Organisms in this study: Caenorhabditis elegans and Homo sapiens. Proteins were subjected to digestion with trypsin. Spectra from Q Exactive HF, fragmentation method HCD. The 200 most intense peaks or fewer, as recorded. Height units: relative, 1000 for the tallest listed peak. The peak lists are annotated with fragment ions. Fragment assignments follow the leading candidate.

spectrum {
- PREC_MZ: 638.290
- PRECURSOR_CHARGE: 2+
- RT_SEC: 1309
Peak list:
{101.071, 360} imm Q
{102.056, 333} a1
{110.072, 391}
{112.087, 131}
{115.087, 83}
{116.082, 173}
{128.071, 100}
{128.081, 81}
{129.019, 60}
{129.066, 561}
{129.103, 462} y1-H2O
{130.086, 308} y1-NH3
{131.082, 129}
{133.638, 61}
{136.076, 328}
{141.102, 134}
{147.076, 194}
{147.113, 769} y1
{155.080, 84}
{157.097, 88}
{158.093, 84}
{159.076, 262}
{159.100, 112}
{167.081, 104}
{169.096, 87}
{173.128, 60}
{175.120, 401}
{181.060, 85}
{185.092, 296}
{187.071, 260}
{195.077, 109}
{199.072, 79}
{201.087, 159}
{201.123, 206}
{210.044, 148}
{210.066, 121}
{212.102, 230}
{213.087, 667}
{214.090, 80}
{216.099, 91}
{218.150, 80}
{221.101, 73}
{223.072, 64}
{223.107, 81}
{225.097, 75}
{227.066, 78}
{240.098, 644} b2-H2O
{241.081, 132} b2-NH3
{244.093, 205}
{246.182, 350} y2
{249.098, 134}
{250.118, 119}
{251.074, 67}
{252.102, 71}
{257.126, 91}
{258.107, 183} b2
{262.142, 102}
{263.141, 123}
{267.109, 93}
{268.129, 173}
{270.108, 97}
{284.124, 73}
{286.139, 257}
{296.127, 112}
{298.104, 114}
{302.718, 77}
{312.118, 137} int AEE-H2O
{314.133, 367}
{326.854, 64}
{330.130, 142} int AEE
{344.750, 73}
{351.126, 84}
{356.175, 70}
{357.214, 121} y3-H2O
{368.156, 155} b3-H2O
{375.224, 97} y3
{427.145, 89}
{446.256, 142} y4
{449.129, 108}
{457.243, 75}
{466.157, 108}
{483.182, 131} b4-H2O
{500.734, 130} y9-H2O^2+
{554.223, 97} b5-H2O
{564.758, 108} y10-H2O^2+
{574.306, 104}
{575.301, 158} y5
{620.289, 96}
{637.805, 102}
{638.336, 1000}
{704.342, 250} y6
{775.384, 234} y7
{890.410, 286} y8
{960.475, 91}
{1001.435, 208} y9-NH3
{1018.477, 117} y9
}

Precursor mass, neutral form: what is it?
Using (m/z − 1.00728) × 2, the mass is 1274.565 Da.

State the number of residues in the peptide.
The peptide has 11 residues.

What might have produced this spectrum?
EQQDAEEAEVK
Assignment confidence: near certain
Other candidates: -

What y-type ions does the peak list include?
y1, y2, y3, y4, y5, y6, y7, y8 and y9.